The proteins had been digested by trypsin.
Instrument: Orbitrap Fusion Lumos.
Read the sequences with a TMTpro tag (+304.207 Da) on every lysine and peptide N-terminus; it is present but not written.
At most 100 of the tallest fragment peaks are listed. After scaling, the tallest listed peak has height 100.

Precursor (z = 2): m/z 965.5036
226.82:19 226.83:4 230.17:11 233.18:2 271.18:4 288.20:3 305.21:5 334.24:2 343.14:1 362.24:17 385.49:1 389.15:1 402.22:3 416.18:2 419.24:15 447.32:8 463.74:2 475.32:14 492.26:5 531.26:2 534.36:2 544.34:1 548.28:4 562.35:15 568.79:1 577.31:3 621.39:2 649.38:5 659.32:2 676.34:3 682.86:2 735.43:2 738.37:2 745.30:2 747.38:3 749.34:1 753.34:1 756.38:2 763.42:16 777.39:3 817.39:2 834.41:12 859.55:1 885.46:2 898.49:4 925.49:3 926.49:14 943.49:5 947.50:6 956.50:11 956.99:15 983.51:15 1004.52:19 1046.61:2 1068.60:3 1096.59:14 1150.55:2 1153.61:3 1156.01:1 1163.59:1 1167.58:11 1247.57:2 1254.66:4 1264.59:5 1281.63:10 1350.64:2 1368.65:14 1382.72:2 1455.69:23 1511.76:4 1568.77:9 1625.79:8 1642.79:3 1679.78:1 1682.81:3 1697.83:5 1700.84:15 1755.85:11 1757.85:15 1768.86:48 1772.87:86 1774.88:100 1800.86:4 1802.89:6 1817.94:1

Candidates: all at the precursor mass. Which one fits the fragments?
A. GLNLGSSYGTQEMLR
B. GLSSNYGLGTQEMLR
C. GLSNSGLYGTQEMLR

B

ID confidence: very high, 99%
Annotated peaks: {"y2-NH3": 271.18, "y2": 288.20, "tag ion": 305.21, "a1": 334.24, "b1": 362.24, "int. QEM": 389.15, "y3-NH3": 402.22, "int. GTQE": 416.18, "y3": 419.24, "a2": 447.32, "b2": 475.32, "y4-NH3": 531.26, "a3": 534.36, "b3-H2O": 544.34, "y4": 548.28, "b3": 562.35, "a4": 621.39, "b4": 649.38, "y5-NH3": 659.32, "y5": 676.34, "a5": 735.43, "b5": 763.42, "y6": 777.39, "y7-NH3": 817.39, "y7": 834.41, "a6": 898.49, "b6": 926.49, "y8": 947.50, "precursor-H2O²⁺": 956.50, "precursor-NH3²⁺": 956.99, "b7": 983.51, "y9": 1004.52, "a8": 1068.60, "b8": 1096.59, "y10-NH3": 1150.55, "b9": 1153.61, "y10": 1167.58, "b10": 1254.66, "y11-NH3": 1264.59, "y11": 1281.63, "y12-H2O": 1350.64, "y12": 1368.65, "b11": 1382.72, "y13": 1455.69, "b12": 1511.76, "y14": 1568.77, "b13-NH3": 1625.79, "b13": 1642.79}